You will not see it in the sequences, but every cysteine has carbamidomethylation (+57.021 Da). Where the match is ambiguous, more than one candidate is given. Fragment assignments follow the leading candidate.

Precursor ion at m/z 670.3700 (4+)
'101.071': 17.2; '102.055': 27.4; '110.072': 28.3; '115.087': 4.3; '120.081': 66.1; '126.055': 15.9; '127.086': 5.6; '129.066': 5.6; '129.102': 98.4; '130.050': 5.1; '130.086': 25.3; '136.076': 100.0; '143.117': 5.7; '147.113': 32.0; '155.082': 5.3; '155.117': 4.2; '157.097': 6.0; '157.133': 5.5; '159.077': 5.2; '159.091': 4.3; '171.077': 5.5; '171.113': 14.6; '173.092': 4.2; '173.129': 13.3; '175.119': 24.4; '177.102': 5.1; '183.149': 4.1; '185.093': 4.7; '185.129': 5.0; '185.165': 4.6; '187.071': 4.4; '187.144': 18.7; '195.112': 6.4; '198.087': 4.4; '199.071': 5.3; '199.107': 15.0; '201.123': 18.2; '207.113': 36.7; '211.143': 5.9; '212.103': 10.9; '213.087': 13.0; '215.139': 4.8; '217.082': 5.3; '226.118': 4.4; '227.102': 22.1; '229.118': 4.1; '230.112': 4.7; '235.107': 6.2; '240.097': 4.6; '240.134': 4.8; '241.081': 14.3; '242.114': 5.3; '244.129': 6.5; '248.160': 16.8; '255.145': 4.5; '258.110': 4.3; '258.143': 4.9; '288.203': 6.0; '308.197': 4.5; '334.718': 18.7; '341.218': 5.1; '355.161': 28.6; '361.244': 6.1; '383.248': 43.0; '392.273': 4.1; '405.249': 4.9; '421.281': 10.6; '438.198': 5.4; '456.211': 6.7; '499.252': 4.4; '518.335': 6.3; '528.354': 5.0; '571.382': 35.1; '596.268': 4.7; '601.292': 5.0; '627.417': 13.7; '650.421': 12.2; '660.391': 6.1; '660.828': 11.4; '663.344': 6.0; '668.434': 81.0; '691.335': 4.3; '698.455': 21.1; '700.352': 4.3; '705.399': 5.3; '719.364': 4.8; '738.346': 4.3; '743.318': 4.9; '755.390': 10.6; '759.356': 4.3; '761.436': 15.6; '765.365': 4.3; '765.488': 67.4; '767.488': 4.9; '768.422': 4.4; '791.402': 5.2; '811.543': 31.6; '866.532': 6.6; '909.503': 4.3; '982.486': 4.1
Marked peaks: y_1 (147.113) | y_2 (248.160) | y_3 (361.244) | y_5 (571.382) | y_6 (668.434) | y_6++ (334.718) | y_7 (765.488) | y_7++ (383.248) | y_8 (866.532) | b_2++ (129.102) | b_5 (528.354) | b_6 (627.417) | b_7 (698.455) | b_8 (811.543) | y_1-NH3 (130.086) | y_6-H2O (650.421) | b_7-NH3++ (341.218) | b_13-H2O++ (660.391) | b_15-H2O++ (768.422) | internal PPL (308.197) | internal PEQ (355.161) | internal PPPL (405.249) | internal PPLL (421.281) | internal PEQT (456.211) | internal PPPLL (518.335) | immonium Q (101.071) | immonium E (102.055)
Ranking:
#1 KKASLVALPEQTASEEETPPPLLTK isolated at M+1 (50%)
#2 KKASLVALPEQ[+0.9840]TASEEETPPPLLTK (40%)
A deamidated peptide is hard to tell from a heavier isotope of the unmodified one.
Protein match: Apoptotic chromatin condensation inducer in the nucleus (ACIN1, Q9UKV3)
Species: Homo sapiens

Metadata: Sample: Homo sapiens. The sample: material: primary fibroblasts; treatment: untreated control; extract: nuclear protein fraction; method: LC-MS/MS Q Exactive, data-dependent, label-free. Proteolysis was carried out with trypsin. Fragment ions were generated by HCD.